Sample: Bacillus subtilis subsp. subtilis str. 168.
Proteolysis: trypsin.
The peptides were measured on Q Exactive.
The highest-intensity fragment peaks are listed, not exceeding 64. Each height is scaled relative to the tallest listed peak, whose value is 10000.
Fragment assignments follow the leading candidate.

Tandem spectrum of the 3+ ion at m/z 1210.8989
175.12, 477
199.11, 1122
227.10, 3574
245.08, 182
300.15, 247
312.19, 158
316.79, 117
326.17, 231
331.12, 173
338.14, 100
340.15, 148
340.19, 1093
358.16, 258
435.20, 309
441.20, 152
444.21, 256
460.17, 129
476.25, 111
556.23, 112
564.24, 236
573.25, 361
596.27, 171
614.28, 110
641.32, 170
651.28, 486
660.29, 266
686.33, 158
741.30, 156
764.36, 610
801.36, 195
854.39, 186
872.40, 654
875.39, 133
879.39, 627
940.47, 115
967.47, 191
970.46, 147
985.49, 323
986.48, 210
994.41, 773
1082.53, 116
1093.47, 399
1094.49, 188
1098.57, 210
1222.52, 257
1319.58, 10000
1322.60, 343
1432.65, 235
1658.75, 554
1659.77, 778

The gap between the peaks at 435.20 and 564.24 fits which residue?
The match is glutamate (E): gap 129.04, residue mass 129.04.

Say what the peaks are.
175.12: y1 +R; 435.20: y3 +ME; 564.24: y4 +E; 651.28: y5 +S; 764.36: y6 +L; 879.39: y7 +D; 994.41: y8 +D; 1093.47: y9 +V; 1222.52: y10 +E; 1319.58: y11 +P; 660.29: y11++; 1432.65: y12 +I; 1658.75: y14 +PE; 444.21: b4; 573.25: b5 +E; 686.33: b6 +I; 801.36: b7 +D; 872.40: b8 +A; 985.49: b9 +L; 1098.57: b10 +L; 556.23: b5-NH3; 854.39: b8-H2O; 967.47: b9-H2O; 199.11: internal-EP-CO; 227.10: internal-EP; 245.08: internal-DE; 300.15: internal-IDA; 326.17: internal-PEV; 331.12: internal-SQD; 340.19: internal-PEI; 358.16: internal-DEI; 441.20: internal-PEVD

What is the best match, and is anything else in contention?
LSQDEIDALLNGTGSTLDEPEIPEVDDLSEMER - 99%

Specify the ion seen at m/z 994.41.
m/z 994.41 is assigned as y8, that is, the last 8 residues (DDLSEMER), charge 1+.

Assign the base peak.
The signal at m/z 1319.58 is annotated y11: the last 11 residues (PEVDDLSEMER), charge 1+.